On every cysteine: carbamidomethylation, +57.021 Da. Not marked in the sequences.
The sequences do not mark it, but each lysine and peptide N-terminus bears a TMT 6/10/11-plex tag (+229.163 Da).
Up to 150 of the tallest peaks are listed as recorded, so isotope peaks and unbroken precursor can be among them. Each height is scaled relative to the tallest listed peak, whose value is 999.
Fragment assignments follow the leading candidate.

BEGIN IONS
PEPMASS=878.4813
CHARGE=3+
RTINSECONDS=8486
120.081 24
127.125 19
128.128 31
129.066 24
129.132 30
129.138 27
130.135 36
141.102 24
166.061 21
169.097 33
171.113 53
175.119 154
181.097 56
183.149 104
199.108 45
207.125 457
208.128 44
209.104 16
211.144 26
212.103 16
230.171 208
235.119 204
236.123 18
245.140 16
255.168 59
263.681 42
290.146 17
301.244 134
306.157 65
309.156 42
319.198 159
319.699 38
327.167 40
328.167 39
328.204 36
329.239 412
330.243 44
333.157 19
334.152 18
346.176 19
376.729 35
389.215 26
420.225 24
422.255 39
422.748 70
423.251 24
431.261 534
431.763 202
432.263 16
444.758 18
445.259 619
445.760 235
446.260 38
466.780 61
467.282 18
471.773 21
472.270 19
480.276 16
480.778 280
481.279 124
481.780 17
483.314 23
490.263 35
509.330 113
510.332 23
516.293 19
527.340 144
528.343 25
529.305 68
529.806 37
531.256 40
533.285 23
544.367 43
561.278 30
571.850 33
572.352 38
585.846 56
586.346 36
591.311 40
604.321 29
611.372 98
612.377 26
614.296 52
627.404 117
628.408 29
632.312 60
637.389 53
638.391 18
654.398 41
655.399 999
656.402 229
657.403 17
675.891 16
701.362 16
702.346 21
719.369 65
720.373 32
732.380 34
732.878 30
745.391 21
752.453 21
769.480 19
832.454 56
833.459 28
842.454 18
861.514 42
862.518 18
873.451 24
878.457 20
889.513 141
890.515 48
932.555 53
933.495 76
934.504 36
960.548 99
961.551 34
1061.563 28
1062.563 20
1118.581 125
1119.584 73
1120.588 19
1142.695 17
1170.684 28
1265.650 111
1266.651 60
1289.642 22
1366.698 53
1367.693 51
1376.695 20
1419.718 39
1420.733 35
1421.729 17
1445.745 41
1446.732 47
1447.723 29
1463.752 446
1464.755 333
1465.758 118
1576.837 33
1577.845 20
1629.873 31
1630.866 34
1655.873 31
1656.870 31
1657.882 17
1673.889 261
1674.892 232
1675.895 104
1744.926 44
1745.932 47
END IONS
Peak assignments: 120.081 imm(F), 127.125 reporter, 128.128 reporter, 129.132 reporter, 129.138 reporter, 130.135 reporter, 141.102 AP-CO internal, 169.097 AP internal, 171.113 PT-CO internal, 175.119 y_1, 181.097 PT-H2O internal, 183.149 PI-CO internal, 199.108 PT internal, 207.125 PH-CO internal, 208.128 PH-CO internal isotope, 209.104 HA internal, 211.144 PI internal, 230.171 whole tag, 235.119 PH internal, 236.123 PH internal isotope, 290.146 y_2, 301.244 a_1, 306.157 PHA internal, 309.156 PTQ-H2O internal, 327.167 PTQ internal, 328.167 PTF-H2O internal, 329.239 b_1, 330.243 b_1 isotope, 333.157 FGQ internal, 346.176 PTF internal, 389.215 y_3, 445.259 b_6 2+, 445.760 b_6 2+ isotope, 446.260 b_6 2+ 2nd isotope, 471.773 b_7-H2O 2+, 472.270 b_7-H2O 2+ isotope, 480.778 b_7 2+, 481.279 b_7 2+ isotope, 481.780 b_7 2+ 2nd isotope, 490.263 y_4, 509.330 b_3-H2O, 510.332 b_3-H2O isotope, 516.293 PHAPI internal, 527.340 b_3, 528.343 b_3 isotope, 529.305 b_8 2+, 529.806 b_8 2+ isotope, 531.256 PTFGQ internal, 561.278 PTQPH internal, 585.846 b_9 2+, 586.346 b_9 2+ isotope, 591.311 y_5, 627.404 a_4, 628.408 a_4 isotope, 632.312 PTQPHA internal, 637.389 b_4-H2O, 638.391 b_4-H2O isotope, 655.399 b_4, 656.402 b_4 isotope, 657.403 b_4 2nd isotope, 675.891 b_11-H2O 2+, 701.362 y_6-H2O, 702.346 y_6-NH3, 719.369 y_6, 720.373 y_6 isotope, 732.380 y_13 2+, 732.878 y_13 2+ isotope, 752.453 b_5, 832.454 y_7, 833.459 y_7 isotope, 842.454 b_14-NH3 2+, 861.514 a_6, 862.518 a_6 isotope, 889.513 b_6, 890.515 b_6 isotope, 932.555 a_7, 933.495 y_8, 934.504 y_8 isotope, 960.548 b_7, 961.551 b_7 isotope, 1061.563 y_9, 1062.563 y_9 isotope, 1118.581 y_10, 1119.584 y_10 isotope, 1120.588 y_10 2nd isotope, 1142.695 a_9, 1170.684 b_9, 1265.650 y_11, 1266.651 y_11 isotope, 1366.698 y_12, 1367.693 y_12 isotope, 1445.745 y_13-H2O, 1446.732 y_13-NH3, 1463.752 y_13, 1464.755 y_13 isotope, 1465.758 y_13 2nd isotope, 1576.837 y_14, 1577.845 y_14 isotope, 1655.873 y_15-H2O, 1656.870 y_15-H2O isotope, 1657.882 y_15-H2O 2nd isotope, 1673.889 y_15, 1674.892 y_15 isotope, 1675.895 y_15 2nd isotope, 1744.926 y_16, 1745.932 y_16 isotope
Peptide matches:
#1 VPTQPHAPIPTFGQTIQTTVDR 99%
Monoisotopic mass: 2632.4176 Da
Precursor mass error: +1.7 ppm
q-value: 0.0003
Organism: Homo sapiens
Measured neutral mass: 2632.422 Da
Order not fixed by the main ion series: P2-T3

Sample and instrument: The sample was sourced from Homo sapiens. Experimental condition: material: lung tissue; clinical group: never-smoker lung adenocarcinoma without EGFR or ALK alteration; extract: tryptic peptides, high-pH reversed-phase fraction, global proteome; fraction: 5. enzyme=trypsin. Instrument and fragmentation method: Q Exactive, HCD.